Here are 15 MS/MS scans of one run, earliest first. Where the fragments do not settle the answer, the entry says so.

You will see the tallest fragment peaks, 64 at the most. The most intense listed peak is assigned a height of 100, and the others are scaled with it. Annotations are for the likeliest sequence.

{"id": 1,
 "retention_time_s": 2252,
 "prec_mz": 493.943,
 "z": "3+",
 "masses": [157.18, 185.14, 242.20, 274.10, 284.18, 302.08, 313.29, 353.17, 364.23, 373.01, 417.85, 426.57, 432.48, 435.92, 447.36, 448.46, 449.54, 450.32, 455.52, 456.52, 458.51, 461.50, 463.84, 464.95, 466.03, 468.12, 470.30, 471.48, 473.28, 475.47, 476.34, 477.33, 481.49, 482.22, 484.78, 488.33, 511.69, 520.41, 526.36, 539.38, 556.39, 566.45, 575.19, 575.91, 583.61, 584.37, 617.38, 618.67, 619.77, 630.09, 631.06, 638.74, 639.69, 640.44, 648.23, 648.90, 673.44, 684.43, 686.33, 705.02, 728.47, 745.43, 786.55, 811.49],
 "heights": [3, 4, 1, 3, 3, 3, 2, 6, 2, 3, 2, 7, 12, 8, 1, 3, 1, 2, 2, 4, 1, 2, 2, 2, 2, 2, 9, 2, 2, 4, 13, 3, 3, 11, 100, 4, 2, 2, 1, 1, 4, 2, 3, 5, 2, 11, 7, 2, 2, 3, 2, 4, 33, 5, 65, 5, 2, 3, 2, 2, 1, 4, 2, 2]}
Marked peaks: b2 = 185.14, y11^3 = 432.48, y12^3 = 470.30, y9^2 = 520.41, y10^2 = 584.37, y5 = 640.44, y11^2 = 648.23
Proposed sequence: ALQQQGLTADK(+8.01)YK(+8.01)
How sure: 98%
Also possible: none
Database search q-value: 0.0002

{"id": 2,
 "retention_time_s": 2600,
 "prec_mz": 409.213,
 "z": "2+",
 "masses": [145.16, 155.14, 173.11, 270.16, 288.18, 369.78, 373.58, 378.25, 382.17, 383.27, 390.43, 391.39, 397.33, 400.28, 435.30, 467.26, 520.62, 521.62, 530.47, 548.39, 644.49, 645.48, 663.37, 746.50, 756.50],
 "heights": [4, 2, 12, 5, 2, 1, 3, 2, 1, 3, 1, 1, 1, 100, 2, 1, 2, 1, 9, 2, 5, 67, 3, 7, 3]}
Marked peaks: a2 = 145.16, b2 = 173.11, b3 = 288.18, y3 = 383.27, parent-H2O^2 = 400.28, y4 = 530.47, y5 = 645.48, b6 = 663.37, y6 = 746.50
Proposed sequence: ATDFIDK(+8.01)
How sure: 99%
Also possible: none
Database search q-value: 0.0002

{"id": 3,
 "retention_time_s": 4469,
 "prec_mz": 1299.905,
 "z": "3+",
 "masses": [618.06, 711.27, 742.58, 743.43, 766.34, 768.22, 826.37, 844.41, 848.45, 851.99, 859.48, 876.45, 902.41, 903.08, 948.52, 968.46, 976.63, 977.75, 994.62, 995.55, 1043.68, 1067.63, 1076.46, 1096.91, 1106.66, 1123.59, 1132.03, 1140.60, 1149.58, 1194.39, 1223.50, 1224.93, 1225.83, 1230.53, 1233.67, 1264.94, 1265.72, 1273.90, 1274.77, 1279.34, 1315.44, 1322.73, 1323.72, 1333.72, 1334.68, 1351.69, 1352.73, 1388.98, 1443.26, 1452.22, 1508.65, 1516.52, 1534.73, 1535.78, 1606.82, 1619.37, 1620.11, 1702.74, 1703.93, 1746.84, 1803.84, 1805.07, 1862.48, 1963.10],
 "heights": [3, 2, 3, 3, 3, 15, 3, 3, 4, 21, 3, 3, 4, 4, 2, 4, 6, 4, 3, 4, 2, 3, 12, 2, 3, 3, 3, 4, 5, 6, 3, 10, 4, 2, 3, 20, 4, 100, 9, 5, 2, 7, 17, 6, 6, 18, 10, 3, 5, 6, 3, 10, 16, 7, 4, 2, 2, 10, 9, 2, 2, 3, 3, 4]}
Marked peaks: y13^2 = 768.22, b7-H2O = 848.45, y7-NH3 = 859.48, y7 = 876.45, y16^2 = 903.08, b8 = 995.55, y19^2 = 1076.46, b9 = 1123.59, y20^2 = 1140.60, y23^2 = 1273.90, y11 or y24^2 = 1323.72, b11-H2O = 1333.72, b11 = 1351.69, b11 M+1 = 1352.73, y27^2 = 1516.52, y14 = 1606.82, b15 = 1746.84, b33^2 = 1862.48, b17 = 1963.10
Proposed sequence: TTDYEKQEQEVPGLQSEMTPAPDC(+57.02)GETSYQ(+0.98)GHQR
How sure: 40%
Also possible: TTDYEKQEQEVPGLQSEMTPAPDC(+57.02)GETSYQGHQ(+0.98)R, probability 40%; TTDYEKQEQEVPGLQSEMTPAPDC(+57.02)GETSYQGHQR via the M+1 peak, probability 10%

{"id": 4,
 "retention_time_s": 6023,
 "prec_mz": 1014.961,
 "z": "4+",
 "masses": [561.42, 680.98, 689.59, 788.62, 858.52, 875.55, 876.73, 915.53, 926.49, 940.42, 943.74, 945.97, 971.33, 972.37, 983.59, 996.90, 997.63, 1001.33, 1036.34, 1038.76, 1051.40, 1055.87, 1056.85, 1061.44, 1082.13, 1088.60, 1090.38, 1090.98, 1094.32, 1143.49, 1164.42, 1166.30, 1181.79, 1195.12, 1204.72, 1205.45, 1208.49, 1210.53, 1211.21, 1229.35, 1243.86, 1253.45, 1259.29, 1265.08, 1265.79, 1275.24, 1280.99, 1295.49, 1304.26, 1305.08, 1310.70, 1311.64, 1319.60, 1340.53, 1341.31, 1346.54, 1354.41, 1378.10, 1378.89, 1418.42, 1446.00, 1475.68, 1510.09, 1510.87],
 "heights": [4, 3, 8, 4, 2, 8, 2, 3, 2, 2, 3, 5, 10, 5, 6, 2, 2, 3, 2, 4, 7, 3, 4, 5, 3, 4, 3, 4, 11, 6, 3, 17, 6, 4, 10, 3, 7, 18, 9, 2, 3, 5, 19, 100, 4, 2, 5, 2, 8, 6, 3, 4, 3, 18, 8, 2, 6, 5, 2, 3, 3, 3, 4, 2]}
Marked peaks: y5 = 561.42, y13^2 or y18^3 = 689.59, y7 = 788.62, y8 = 875.55, y8 M+1 = 876.73, y9 = 1038.76, y29^3 = 1094.32, b20^2 = 1210.53, y33-H2O^3 = 1259.29, y33^3 = 1265.08, b22^2 = 1340.53
Proposed sequence: TYYSDFESDIKSPN(+0.98)TEIYQHEMPGGQYSNLSQQAK
How sure: 35%
Also possible: TYYSDFESDIKSPNTEIYQ(+0.98)HEMPGGQYSNLSQQAK, probability 25%; TYYSDFESDIKSPNTEIYQHEMPGGQYSNLSQQAK via the M+1 peak, probability 15%

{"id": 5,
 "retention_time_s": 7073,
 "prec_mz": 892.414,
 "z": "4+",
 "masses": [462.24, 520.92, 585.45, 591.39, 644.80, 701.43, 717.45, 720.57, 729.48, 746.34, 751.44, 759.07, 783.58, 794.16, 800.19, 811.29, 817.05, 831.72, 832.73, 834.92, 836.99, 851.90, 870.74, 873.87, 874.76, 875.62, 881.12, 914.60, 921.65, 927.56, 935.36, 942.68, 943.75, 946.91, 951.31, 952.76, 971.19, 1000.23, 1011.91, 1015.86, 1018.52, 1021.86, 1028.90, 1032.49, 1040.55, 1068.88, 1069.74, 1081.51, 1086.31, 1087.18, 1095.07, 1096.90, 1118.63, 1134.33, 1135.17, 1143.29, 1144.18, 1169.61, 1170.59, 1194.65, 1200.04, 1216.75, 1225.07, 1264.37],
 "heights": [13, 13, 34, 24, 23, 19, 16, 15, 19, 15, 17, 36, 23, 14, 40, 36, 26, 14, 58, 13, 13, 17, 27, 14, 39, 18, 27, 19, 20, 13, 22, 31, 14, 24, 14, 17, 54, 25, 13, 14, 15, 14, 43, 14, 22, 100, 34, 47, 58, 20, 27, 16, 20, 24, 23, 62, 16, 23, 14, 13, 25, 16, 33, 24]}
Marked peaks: b9^2 = 520.92, b10^2 = 585.45, y12^2 or a6 = 701.43, b6 = 729.48, y13^2 = 759.07, y21^3 = 800.19, b8 = 927.56, y16^2 = 942.68, b17^2 = 952.76, y17^2 = 971.19, y18^2 = 1028.90, b9 = 1040.55, y19^2 = 1086.31, y20^2 = 1143.29, b10 = 1169.61, b10 M+1 = 1170.59, y22^2 = 1264.37
Proposed sequence: (+57.02)-LDEKGEPTLELNDDGGYFDLAPTDLGENC(+57.02)RR
How sure: 50%
Also possible: LDEK(+57.02)GEPTLELNDDGGYFDLAPTDLGENC(+57.02)RR, probability 5%
The doubt is over which residue is modified.

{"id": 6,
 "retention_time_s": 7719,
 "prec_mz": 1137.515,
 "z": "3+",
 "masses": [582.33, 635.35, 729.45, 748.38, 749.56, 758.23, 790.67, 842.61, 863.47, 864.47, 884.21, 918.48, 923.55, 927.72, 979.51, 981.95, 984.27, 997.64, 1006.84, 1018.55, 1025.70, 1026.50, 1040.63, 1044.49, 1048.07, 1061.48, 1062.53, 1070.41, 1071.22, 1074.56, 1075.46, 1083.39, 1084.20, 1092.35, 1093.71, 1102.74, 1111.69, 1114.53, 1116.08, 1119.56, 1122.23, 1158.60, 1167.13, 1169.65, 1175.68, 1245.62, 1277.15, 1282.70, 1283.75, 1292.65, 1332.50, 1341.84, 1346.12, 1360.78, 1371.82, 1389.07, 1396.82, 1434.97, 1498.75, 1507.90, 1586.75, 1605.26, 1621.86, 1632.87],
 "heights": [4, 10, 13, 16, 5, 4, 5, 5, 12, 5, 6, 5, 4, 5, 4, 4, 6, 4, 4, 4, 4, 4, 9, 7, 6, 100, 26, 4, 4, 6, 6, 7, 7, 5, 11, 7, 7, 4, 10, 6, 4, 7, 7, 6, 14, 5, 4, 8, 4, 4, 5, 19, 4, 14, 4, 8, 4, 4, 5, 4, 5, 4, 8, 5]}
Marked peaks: b5-H2O = 582.33, y5 = 635.35, b6 = 729.45, y6 = 748.38, y6 M+1 = 749.56, b15^2 = 842.61, y7 = 863.47, b9 = 1040.63, y9-NH3 = 1044.49, y9 = 1061.48, y9 M+1 = 1062.53, y10-H2O = 1114.53, b10 = 1169.65, b21^2 = 1175.68, y11 = 1245.62, b11 = 1282.70, b11 M+1 = 1283.75, y24^2 = 1341.84, y12 = 1360.78, b12 = 1396.82, y26^2 = 1434.97, y27^2 = 1498.75, y13 = 1507.90
Proposed sequence: (+57.02)-LDEKGEPTLELNDDGGYFDLAPTDLGENC(+57.02)R
How sure: 60%
Also possible: none

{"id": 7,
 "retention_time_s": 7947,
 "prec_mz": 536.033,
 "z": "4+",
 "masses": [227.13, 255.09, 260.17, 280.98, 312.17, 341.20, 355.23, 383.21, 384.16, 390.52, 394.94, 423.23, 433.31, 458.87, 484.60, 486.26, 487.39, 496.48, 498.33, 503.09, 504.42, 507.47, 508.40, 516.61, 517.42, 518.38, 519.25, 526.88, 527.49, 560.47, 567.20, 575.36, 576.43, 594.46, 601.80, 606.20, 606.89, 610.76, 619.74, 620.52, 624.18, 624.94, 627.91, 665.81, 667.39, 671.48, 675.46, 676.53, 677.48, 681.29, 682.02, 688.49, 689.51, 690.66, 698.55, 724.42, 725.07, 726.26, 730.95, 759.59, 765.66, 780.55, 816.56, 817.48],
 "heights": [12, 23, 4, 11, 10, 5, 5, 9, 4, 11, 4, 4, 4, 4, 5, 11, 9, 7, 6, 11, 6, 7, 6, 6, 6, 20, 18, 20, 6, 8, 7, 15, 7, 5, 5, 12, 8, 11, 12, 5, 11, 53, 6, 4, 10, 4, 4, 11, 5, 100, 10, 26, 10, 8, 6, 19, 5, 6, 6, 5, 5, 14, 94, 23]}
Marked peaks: b9^2 = 560.47, y4 = 594.46, b10^2 = 624.94, y5 = 681.29, y11^2 = 698.55, b12^2 = 730.95, y6 = 780.55
Proposed sequence: HIDR(+10.01)DVIMEELVSYYLK(+8.01)
How sure: 30%
Also possible: none

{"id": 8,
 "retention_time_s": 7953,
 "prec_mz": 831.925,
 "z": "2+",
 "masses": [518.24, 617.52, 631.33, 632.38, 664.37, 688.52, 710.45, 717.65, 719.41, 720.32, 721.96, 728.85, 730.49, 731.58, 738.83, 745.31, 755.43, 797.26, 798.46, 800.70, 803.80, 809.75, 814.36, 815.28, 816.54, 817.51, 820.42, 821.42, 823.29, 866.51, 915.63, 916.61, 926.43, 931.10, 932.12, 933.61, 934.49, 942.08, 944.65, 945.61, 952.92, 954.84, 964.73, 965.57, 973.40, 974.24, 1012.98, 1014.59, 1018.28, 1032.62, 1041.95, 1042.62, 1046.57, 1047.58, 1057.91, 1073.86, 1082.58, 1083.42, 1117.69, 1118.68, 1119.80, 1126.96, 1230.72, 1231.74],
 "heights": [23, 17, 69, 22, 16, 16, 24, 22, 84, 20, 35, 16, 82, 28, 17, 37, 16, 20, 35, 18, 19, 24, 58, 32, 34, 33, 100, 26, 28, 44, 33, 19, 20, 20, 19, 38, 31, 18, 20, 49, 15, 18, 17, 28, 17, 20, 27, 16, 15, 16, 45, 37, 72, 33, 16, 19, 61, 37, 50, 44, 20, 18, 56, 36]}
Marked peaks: b5 = 518.24, b6 = 631.33, b6 M+1 = 632.38, y7 = 719.41, y7 M+1 = 720.32, b7 = 730.49, b7 M+1 = 731.58, y8 = 820.42, y8 M+1 = 821.42, parent-H2O^2 = 823.29, y9 = 933.61, b9 = 944.65, y10-H2O = 1014.59, y10 = 1032.62
Proposed sequence: (+26.02)-AYGAELVLTPGSEAMK
How sure: 40%
Also possible: none

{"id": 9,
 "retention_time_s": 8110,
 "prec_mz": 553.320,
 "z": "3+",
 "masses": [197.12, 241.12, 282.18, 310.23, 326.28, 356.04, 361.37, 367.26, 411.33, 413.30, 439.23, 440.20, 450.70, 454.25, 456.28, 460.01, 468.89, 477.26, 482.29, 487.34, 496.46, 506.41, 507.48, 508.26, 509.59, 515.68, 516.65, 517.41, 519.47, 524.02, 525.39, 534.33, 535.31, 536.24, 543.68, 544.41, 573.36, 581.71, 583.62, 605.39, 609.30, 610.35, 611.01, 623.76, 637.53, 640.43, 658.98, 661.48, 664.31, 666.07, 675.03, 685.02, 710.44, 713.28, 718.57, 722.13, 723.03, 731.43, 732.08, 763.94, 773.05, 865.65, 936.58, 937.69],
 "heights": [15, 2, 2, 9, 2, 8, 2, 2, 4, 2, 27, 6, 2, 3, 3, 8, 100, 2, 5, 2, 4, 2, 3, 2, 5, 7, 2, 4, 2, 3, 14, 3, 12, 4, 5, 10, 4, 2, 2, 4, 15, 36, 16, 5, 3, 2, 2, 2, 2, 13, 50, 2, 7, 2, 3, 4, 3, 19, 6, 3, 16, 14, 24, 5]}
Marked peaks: b2 = 197.12, a3 = 282.18, b3 = 310.23, y5^2 = 356.04, b4 = 439.23, b4 M+1 = 440.20, y7^2 = 468.89, y8^2 = 525.39, y4 = 573.36, b6 = 609.30, y10^2 = 610.35, y11-H2O^2 = 666.07, y11^2 = 675.03, y5 = 710.44, y12^2 = 731.43, y7 = 936.58, y7 M+1 = 937.69
Proposed sequence: (+26.02)-LGIELGIPEHLVWR
How sure: 80%
Also possible: none

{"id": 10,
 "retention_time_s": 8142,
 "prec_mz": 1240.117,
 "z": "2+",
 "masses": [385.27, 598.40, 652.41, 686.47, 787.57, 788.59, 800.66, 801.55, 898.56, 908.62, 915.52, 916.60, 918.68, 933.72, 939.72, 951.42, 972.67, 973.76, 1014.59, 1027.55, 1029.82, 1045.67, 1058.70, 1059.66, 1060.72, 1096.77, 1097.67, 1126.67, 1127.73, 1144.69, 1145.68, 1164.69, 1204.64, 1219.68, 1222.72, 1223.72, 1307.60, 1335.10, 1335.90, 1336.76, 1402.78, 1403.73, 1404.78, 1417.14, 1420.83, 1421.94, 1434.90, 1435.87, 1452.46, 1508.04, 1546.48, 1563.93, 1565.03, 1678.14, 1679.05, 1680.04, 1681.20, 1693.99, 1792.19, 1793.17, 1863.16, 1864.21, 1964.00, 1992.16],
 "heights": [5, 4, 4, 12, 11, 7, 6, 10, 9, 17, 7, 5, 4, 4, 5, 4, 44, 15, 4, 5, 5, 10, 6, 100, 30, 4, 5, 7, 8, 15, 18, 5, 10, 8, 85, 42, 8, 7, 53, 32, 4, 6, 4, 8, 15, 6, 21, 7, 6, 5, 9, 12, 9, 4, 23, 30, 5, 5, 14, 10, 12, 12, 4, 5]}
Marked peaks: y3 = 385.27, y6 = 686.47, y7 = 787.57, y7 M+1 = 788.59, b7 = 801.55, b8-H2O = 898.56, y8 = 915.52, b8 = 916.60, y9 = 972.67, y9 M+1 = 973.76, b9-H2O = 1027.55, b9 = 1045.67, y10 = 1059.66, y10 M+1 = 1060.72, b10-H2O = 1126.67, b10-NH3 = 1127.73, b10 = 1144.69, y11 = 1222.72, y11 M+1 = 1223.72, y12 = 1335.90, y12 M+1 = 1336.76, b12-H2O = 1402.78, b12-NH3 = 1403.73, b12-NH3 M+1 = 1404.78, b12 = 1420.83, b12 M+1 = 1421.94, y13 = 1434.90, y13 M+1 = 1435.87, b13 = 1508.04, y14 = 1563.93, y14 M+1 = 1565.03, y15 = 1679.05, y16 = 1792.19, y16 M+1 = 1793.17, y17 = 1863.16, y17 M+1 = 1864.21, b18-H2O = 1964.00
Proposed sequence: C(+57.02)QSLQAIDEVLYSGQTGMLSLR(+10.01)
How sure: 99%
Also possible: none
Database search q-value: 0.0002

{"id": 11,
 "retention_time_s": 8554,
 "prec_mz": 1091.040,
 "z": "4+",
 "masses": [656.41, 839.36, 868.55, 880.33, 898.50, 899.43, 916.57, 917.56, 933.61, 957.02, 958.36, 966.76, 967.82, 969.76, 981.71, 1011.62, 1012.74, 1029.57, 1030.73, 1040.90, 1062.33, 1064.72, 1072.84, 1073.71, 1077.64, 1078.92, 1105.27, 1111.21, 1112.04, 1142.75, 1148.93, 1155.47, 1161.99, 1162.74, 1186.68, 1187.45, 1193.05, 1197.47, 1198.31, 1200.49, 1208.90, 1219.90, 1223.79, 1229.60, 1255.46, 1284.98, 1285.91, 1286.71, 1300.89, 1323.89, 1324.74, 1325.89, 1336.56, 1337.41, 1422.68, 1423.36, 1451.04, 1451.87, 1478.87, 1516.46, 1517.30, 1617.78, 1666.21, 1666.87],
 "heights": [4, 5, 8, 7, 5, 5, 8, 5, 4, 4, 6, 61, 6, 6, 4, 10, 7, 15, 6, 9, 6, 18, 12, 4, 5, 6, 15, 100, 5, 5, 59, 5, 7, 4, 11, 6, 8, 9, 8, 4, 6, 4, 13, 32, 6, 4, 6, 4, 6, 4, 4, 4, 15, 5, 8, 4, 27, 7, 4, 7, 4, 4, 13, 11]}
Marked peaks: b6-H2O = 656.41, y15^2 = 868.55, b8-H2O = 898.50, b8 = 916.57, b8 M+1 = 917.56, b9-H2O or y27^3 = 1011.62, b9 = 1029.57, b9 M+1 = 1030.73, y30-H2O^3 or y19^2 = 1105.27, y30^3 = 1111.21, y31^3 = 1148.93, y32^3 = 1186.68, y21^2 = 1197.47, y33-H2O^3 = 1223.79, y33^3 = 1229.60, y23^2 = 1336.56, y25^2 = 1422.68, y26^2 = 1451.04, y29^2 = 1617.78, y30^2 = 1666.21
Proposed sequence: NPFTTIEILPSDMGGDYDALETLMASRPDILNHN(+0.98)IETVR via the M+1 peak
How sure: 35%
Also possible: NPFTTIEILPSDMGGDYDALETLMASRPDILNHNIETVR via the M+2 peak, probability 30%; NPFTTIEILPSDMGGDYDALETLMASRPDILN(+0.98)HNIETVR via the M+1 peak, probability 25%
The extra dalton could be deamidation or an isotope peak.

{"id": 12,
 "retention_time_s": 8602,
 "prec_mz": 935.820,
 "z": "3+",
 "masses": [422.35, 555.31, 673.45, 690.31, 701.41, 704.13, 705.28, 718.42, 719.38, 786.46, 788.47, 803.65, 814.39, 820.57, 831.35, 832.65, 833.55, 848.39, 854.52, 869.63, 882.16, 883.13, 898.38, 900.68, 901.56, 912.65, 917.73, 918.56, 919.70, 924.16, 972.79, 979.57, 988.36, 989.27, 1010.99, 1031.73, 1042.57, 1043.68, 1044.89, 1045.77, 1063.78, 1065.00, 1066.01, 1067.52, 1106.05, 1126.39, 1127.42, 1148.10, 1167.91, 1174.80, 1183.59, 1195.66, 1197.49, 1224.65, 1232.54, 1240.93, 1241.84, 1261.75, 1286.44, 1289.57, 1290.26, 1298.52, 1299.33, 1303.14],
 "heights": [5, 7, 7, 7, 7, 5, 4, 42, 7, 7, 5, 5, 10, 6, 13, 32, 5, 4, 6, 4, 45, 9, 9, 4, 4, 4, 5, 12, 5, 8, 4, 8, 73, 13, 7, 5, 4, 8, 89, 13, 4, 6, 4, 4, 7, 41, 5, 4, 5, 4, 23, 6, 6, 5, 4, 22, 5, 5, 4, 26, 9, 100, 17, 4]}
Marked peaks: b5 = 555.31, y5 = 673.45, b6-NH3 = 701.41, b6 = 718.42, b6 M+1 = 719.38, b7-NH3 = 814.39, y6 = 820.57, b7 = 831.35, y14^2 = 832.65, y15^2 = 882.16, y7-NH3 = 918.56, y7-NH3 M+1 = 919.70, y17^2 = 988.36, b9 = 1043.68, y18^2 = 1044.89, y8 = 1063.78, y19^2 = 1126.39, y20^2 = 1183.59, y21^2 = 1240.93, y22-H2O^2 or y22-NH3^2 = 1289.57, y22^2 = 1298.52
Proposed sequence: (+26.02)-LADDNYLLVVNAANTEKDFNWILK
How sure: 80%
Also possible: none

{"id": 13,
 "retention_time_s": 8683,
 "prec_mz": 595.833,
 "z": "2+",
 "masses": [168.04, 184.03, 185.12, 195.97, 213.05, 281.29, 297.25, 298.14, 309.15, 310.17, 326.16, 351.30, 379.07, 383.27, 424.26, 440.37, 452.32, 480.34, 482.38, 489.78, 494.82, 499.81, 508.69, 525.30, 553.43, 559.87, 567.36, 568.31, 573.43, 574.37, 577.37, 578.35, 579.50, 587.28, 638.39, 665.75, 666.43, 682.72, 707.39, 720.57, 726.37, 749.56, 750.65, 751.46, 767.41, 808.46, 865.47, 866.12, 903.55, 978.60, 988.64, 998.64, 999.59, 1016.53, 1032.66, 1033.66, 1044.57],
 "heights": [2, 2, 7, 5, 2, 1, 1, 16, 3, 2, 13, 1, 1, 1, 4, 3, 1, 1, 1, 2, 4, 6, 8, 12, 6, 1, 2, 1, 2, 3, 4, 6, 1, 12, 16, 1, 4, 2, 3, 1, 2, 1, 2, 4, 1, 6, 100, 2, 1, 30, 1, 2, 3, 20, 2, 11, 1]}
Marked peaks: a1 = 185.12, a2 = 298.14, b2-NH3 = 309.15, y2 = 310.17, b2 = 326.16, y3 = 424.26, b4 = 440.37, y4 = 525.30, b5 = 553.43, y5 = 638.39, b6 = 666.43, y6 = 751.46, y7 = 808.46, y8 = 865.47, y9 = 978.60, a9 = 1016.53, b9 = 1044.57
Proposed sequence: (+26.02)-WLGGLLTNYK
How sure: 60%
Also possible: (+26.02)-WLGGILTNYK, probability 25%
I/L variants: identical fragment masses.

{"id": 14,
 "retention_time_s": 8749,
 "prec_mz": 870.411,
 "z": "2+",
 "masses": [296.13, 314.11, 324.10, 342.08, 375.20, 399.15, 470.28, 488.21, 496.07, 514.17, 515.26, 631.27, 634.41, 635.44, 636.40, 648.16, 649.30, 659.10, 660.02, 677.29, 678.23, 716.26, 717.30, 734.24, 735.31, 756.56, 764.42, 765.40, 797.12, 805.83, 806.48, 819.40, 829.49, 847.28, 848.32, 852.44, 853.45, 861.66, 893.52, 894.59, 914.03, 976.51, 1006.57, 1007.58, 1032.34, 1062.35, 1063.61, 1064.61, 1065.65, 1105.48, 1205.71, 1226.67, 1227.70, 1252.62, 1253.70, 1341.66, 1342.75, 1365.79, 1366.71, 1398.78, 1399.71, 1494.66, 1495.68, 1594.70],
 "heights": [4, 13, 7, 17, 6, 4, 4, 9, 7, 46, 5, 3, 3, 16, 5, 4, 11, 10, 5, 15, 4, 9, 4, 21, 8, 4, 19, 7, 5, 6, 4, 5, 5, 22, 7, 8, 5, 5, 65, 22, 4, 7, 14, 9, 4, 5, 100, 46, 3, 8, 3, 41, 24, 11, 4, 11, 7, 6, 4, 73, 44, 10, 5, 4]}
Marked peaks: a2 = 314.11, b2-H2O = 324.10, b2 = 342.08, y3 = 375.20, b3 = 399.15, y4-H2O = 470.28, y4 = 488.21, b4-H2O = 496.07, b4 = 514.17, b4 M+1 = 515.26, y5 = 635.44, y5 M+1 = 636.40, a5 = 649.30, b5 = 677.29, b5 M+1 = 678.23, b6-H2O = 716.26, b6 = 734.24, b6 M+1 = 735.31, y6 = 764.42, y6 M+1 = 765.40, a7 = 819.40, b7-H2O = 829.49, b7 = 847.28, b7 M+1 = 848.32, parent-H2O^2 = 861.66, y7 = 893.52, y7 M+1 = 894.59, b8 = 976.51, y8 = 1006.57, y8 M+1 = 1007.58, y9 = 1063.61, y9 M+1 = 1064.61, b9 = 1105.48, y10 = 1226.67, y10 M+1 = 1227.70, b10 = 1252.62, b10 M+1 = 1253.70, y11 = 1341.66, y11 M+1 = 1342.75, y12 = 1398.78, y12 M+1 = 1399.71, b12 = 1494.66, b12 M+1 = 1495.68
Proposed sequence: (+26.02)-EWGDYGIEEFLEVK
How sure: 75%
Also possible: none

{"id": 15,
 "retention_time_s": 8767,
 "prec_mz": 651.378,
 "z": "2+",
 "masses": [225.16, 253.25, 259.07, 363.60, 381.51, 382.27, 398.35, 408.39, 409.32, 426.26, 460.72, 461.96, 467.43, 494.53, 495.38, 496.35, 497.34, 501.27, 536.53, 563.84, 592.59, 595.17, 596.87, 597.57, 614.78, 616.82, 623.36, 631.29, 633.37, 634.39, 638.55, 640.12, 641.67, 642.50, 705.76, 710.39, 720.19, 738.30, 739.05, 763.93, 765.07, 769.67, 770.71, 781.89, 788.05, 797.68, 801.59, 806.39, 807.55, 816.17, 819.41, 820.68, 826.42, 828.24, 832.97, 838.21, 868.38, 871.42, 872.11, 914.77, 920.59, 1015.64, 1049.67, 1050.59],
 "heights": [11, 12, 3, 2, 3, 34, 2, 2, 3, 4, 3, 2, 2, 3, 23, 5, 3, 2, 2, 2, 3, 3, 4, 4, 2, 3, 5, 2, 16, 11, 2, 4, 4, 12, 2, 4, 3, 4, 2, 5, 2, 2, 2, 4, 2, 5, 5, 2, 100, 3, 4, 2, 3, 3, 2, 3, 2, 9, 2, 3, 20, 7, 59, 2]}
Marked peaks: a2 = 225.16, b2 = 253.25, b3 = 382.27, y3 = 409.32, a4 = 467.43, b4 = 495.38, y4 = 496.35, parent-H2O^2 = 642.50, y6 = 710.39, y7 = 807.55, y8 = 920.59, y9 = 1049.67, y9 M+1 = 1050.59
Proposed sequence: (+26.02)-IIELPITSSFR
How sure: 85%
Also possible: none
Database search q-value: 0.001

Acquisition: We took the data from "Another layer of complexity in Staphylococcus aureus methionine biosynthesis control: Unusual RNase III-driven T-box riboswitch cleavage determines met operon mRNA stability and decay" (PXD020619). The sample is from Staphylococcus aureus subsp. aureus str. Newman. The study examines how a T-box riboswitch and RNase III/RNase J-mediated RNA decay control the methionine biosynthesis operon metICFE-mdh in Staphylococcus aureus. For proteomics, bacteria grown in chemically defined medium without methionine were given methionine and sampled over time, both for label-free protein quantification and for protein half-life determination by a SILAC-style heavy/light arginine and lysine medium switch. enzyme=trypsin. The data were collected using CID fragmentation. Fragment m/z values are accurate only to about 0.5.